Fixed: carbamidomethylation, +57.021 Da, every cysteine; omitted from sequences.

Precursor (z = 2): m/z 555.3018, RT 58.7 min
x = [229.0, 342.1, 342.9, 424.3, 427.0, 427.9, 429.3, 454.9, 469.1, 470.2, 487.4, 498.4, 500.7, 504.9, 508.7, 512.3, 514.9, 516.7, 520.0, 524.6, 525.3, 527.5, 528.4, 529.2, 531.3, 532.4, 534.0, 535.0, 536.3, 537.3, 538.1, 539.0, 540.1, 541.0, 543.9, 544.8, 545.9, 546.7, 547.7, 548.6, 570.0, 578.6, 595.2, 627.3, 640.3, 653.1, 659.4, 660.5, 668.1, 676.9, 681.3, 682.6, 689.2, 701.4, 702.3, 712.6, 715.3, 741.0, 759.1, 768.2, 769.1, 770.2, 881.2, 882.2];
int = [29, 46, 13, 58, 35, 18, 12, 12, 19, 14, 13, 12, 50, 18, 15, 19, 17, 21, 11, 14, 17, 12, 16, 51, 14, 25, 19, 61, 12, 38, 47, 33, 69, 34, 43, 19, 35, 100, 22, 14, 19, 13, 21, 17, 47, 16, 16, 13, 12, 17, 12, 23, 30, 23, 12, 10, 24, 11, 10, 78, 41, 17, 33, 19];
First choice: DLLSRYTNK
Probability correct: 0.55
Measured neutral mass: 1108.589 Da
What each peak is: b2 at 229.0; b3 at 342.1; y4 at 525.3; precursor-H2O 2+ at 545.9; y5 at 681.3; y6 at 768.2; y6 isotope at 769.1; y7 at 881.2; y7 isotope at 882.2

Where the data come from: The protease used was trypsin. Frag. method: CID. MS2 resolution: low (0.5 m/z tolerance).